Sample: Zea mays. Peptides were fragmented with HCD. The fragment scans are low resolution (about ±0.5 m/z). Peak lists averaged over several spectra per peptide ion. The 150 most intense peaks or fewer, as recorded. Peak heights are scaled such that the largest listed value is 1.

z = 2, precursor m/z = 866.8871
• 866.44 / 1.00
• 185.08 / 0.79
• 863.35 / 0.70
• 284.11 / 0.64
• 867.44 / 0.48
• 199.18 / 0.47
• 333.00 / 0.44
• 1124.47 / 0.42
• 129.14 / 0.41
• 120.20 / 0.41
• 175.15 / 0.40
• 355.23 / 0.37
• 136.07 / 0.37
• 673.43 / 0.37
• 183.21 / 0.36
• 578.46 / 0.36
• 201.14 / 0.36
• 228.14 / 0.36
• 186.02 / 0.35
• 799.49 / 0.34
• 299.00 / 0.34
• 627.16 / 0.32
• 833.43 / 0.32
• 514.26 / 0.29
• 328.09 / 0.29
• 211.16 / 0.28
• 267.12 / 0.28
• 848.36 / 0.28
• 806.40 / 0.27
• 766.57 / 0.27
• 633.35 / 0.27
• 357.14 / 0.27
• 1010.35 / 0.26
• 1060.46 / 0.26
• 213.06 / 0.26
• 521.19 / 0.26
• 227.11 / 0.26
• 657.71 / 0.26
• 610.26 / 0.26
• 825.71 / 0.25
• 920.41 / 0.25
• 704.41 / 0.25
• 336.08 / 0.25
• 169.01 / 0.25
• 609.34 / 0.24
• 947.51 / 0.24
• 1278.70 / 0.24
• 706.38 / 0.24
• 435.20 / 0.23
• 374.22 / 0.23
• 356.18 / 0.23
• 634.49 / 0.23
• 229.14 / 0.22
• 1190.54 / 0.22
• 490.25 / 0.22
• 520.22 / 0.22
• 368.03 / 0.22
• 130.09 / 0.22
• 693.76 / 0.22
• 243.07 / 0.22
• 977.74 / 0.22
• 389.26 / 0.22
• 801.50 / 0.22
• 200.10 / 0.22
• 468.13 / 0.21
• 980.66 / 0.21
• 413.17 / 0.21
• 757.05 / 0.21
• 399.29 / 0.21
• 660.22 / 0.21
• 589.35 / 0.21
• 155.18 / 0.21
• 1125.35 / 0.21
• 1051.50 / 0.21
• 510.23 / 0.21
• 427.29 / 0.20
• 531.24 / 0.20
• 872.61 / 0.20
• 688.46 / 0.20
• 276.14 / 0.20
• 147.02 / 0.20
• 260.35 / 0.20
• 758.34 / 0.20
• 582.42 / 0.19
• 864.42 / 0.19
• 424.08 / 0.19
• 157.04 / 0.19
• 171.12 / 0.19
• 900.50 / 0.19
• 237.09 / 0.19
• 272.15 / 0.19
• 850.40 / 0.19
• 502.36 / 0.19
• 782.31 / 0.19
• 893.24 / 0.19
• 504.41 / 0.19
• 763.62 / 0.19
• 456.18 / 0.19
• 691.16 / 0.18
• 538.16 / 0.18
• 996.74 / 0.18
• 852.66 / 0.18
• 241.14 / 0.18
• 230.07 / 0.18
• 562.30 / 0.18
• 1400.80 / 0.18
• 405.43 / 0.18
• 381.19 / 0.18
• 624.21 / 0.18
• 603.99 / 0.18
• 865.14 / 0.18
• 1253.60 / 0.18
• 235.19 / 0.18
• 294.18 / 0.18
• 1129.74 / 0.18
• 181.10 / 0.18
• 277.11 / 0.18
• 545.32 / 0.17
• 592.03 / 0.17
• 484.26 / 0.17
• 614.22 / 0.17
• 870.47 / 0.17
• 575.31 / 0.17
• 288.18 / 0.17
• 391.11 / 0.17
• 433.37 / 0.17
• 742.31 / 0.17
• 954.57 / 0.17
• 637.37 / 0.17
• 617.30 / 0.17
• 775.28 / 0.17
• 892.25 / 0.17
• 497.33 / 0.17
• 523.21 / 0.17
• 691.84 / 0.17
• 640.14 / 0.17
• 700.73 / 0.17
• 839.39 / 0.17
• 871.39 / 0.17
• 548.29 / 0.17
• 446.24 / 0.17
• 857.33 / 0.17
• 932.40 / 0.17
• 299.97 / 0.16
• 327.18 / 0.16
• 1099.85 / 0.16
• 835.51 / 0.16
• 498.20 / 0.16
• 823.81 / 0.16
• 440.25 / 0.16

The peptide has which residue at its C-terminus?
Lysine (K).

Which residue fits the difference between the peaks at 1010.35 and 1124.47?
With a residue mass of 114.04, asparagine (N) matches the gap of 114.12.

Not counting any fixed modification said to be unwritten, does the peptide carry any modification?
Yes. What should be reported: oxidation on M3 and oxidation on M12.

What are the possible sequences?
1. ANM[Oxidation]FENFGDLGM[Oxidation]NLK (confident, 99%)

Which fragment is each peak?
{"120.20": "imm(F)", "129.14": "y1-H2O", "147.02": "y1", "169.01": "b2-NH3", "243.07": "y2-NH3", "333.00": "b3", "374.22": "y3", "521.19": "y4", "627.16": "y11^2+", "700.73": "y12^2+", "806.40": "y7", "863.35": "y8", "864.42": "y8 isotope", "1010.35": "y9", "1124.47": "y10", "1125.35": "y10 isotope", "1253.60": "y11"}

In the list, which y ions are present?
y1, y3, y4, y7, y8, y9, y10, y11 and y12.